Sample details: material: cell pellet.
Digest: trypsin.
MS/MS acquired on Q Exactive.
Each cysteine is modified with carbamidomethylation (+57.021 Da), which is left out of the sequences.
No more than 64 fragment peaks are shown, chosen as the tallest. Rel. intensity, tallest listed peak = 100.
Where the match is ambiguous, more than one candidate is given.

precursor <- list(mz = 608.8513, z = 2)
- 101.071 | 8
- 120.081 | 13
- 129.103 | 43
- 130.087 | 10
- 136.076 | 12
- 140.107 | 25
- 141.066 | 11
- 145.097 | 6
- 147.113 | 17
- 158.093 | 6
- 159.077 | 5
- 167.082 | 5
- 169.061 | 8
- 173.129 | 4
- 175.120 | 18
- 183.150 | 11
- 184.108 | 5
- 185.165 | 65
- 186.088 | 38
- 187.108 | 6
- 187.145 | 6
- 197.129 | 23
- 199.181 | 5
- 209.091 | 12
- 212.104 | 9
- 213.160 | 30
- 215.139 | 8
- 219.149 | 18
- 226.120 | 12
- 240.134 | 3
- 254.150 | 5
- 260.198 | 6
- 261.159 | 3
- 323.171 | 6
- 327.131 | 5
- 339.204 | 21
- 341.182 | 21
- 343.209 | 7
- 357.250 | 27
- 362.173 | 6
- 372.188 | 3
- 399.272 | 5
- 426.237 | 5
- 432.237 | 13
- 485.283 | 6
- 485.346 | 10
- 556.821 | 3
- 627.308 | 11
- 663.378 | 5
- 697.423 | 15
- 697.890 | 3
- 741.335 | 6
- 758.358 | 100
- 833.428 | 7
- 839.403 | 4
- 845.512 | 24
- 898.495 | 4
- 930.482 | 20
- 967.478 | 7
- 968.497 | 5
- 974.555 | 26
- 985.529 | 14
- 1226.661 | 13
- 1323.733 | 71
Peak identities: 175.120 y1, 845.512 y7, 974.555 y8, 372.188 b3, 158.093 y1-NH3, 226.120 b2-NH3
Peptide: NKETLETLIR
Conf.: 85%
Not ruled out: something else [15%]
Modifications: none
Chemical formula: C52H93N15O18
Theoretical neutral mass: 1215.6823 Da
Error: +4.7 ppm
Intensity explained: 10%
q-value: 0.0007